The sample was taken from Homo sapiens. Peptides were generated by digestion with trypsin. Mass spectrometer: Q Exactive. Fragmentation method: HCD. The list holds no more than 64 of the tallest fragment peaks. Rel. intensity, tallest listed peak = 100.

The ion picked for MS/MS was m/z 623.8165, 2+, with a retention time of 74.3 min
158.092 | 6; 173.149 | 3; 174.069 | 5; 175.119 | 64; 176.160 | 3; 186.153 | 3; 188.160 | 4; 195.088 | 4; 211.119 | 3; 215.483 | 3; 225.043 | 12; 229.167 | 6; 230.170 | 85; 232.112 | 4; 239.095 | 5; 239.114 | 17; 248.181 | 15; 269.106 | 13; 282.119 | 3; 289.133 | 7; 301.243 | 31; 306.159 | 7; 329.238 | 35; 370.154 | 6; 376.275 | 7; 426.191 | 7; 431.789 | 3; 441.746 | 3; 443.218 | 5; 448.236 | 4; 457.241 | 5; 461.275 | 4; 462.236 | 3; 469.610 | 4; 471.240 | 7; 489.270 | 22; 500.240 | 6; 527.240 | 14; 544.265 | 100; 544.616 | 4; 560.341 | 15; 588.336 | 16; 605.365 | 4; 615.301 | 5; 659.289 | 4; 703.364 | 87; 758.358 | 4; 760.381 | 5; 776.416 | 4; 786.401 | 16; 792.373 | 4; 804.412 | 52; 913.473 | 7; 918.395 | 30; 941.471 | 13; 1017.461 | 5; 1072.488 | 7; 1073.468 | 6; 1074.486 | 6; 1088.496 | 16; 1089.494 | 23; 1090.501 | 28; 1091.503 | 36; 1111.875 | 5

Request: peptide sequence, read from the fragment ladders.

Taking the precursor at m/z 623.8165 with its charge of 2+, we get a neutral mass of 1245.618 Da.

The y ladder begins at 19.018 (water plus a proton) and is read from the C-terminus:
y1 175.119: +156.101 = R
y2 306.159: +131.040 = M
y3 443.218: +137.059 = H
y4 544.265: +101.047 = T
y5 659.289: +115.024 = D
y6 758.358: +99.069 = V
y7 918.395: +160.037 = C(+57.02)
Whole peptide (MH+) minus the last y ion: 328.23 = V with the terminal +229.16

In the b series, reading runs from the N-terminus and begins at a proton (1.007):
b1 329.238: +328.231 = V with the terminal +229.16
b2 489.270: +160.032 = C(+57.02)
b3 588.336: +99.066 = V
b4 703.364: +115.028 = D
b5 804.412: +101.048 = T
b6 941.471: +137.059 = H
Whole peptide (MH+, less water) minus the last b ion: 287.14 = maybe M + R, or T + W; order not shown

The matched peptide is [+229.1629]-VC[+57.0215]VDTHMR, calculated mass 1245.616 Da.

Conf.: high
Peak annotations:
- 175.119: y1
- 306.159: y2
- 443.218: y3
- 544.265: y4
- 659.289: y5
- 758.358: y6
- 918.395: y7
- 329.238: b1
- 489.270: b2
- 588.336: b3
- 703.364: b4
- 804.412: b5
- 941.471: b6
- 471.240: b6++
- 158.092: y1-NH3
- 289.133: y2-NH3
- 426.191: y3-NH3
- 527.240: y4-NH3
- 786.401: b5-H2O
- 462.236: b6-H2O++
- 301.243: a1
- 461.275: a2
- 560.341: a3
- 776.416: a5
- 913.473: a6
- 615.301: precursor-NH3++
- 211.119: int(TH-CO)
- 239.114: int(TH)
- 269.106: int(HM)
- 370.154: int(THM)
- 230.170: tag ion